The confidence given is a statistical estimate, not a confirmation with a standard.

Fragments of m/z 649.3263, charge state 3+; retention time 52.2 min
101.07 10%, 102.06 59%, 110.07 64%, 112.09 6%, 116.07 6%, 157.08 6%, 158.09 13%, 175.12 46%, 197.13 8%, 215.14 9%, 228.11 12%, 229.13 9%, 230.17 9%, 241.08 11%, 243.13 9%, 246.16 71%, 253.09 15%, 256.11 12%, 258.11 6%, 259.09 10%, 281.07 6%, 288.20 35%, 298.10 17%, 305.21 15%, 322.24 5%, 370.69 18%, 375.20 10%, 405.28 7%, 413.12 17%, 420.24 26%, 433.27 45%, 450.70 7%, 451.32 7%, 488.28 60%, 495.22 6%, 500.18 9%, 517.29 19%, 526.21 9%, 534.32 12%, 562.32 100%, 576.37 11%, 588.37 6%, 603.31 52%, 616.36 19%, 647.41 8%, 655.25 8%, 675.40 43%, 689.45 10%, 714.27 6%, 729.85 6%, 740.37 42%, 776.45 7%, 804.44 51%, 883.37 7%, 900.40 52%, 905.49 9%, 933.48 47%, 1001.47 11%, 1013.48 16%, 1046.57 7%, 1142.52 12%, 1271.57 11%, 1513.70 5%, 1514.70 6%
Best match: (tmtpro)-QELEEIC(cam)HDLEAR
How sure: 99%
Mods: a TMTpro tag on the N-terminus and carbamidomethylation on C7
Molecular formula: C75[13C]7H133N21[15N]2O29S
Error: +1.8 ppm
Share of listed intensity explained: 81%
From protein: Myosin-9 (MYH9, P35579)
Location: 911-923
Neutral mass: 1944.957 Da
Stretches of unproven order: none
Labelled peaks: 562.32 is b2 | 246.16 is y2 | 110.07 is immonium H | 488.28 is y4 | 102.06 is immonium E | 900.40 is y7 | 603.31 is y5 | 804.44 is b4 | 933.48 is b5 | 175.12 is y1 | 433.27 is b1 | 675.40 is b3 | 740.37 is y6 | 370.69 is y6²⁺ | 298.10 is int(C(cam)H) | 413.12 is int(C(cam)HD) | 1013.48 is y8 | 305.21 is tag ion | 253.09 is int(HD) | 158.09 is y1-NH3 | 534.32 is a2 | 1142.52 is y9 | 241.08 is int(EE-H2O) | 1271.57 is y10 | 259.09 is int(EE) | 101.07 is immonium Q | 375.20 is y3 | 243.13 is int(EL) | 215.14 is int(EL-CO) | 229.13 is y2-NH3 | 526.21 is int(IC(cam)HD) | 905.49 is a5 | 647.41 is a3 | 405.28 is a1 | 776.45 is a4 | 450.70 is y7²⁺ | 1046.57 is b6 | 883.37 is y7-NH3 | 112.09 is immonium R-NH3 | 729.85 is b9²⁺ | 495.22 is int(HDLE) | 1514.70 is y12 13C | 1513.70 is y12

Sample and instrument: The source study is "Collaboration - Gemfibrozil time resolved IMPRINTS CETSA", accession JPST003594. In terms of species, the sample is from Homo sapiens. Conditions of this sample: strain: PC3; fraction: 18. Digestion: trypsin. How were the spectra acquired? On Q Exactive, using HCD.